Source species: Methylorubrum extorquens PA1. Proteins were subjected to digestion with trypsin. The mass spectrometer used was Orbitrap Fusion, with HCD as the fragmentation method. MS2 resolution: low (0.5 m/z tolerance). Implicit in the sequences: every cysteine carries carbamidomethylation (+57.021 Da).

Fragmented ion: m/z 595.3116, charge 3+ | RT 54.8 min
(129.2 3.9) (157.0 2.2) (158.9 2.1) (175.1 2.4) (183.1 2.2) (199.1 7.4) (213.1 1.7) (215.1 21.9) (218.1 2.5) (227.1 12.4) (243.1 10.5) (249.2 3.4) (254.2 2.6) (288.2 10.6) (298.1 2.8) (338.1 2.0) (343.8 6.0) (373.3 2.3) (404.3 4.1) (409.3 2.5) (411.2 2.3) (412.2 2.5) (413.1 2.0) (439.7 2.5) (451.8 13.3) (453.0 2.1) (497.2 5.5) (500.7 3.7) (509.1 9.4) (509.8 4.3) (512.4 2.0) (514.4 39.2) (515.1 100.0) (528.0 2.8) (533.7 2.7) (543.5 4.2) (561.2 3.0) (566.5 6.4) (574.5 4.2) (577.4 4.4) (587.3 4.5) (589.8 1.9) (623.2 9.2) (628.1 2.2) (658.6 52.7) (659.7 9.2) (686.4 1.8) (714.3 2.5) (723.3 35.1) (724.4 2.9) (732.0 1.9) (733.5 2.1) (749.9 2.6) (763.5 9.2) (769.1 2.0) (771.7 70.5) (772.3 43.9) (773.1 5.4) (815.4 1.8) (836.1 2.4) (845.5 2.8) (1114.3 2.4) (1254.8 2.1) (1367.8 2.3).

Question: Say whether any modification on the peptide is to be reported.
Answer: No modifications to list.

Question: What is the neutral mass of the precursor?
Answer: In daltons, 1782.913, from (m/z − 1.00728) × 3.

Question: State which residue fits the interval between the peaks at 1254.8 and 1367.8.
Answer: The match is leucine or isoleucine (L/I): gap 113.0, residue mass 113.1.

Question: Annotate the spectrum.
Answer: y13^3 (515.1) | y13^2 (771.7) | y11^2 (658.6) | y12^2 (723.3) | a2 (215.1) | y7^2 (451.8) | y2 (288.2) | b2 (243.1) | y10^2 (623.2) | y9^2 (566.5) | y5^2 (343.8) | y1 (175.1) | y14^2 (836.1) | b12 (1367.8) | b11 (1254.8) | y5 (686.4)

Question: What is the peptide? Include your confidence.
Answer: LEPEALNDTDRLELR - very strong

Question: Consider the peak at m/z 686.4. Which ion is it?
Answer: At m/z 686.4 the ion is y5, which denotes the last 5 residues (RLELR), charge 1+.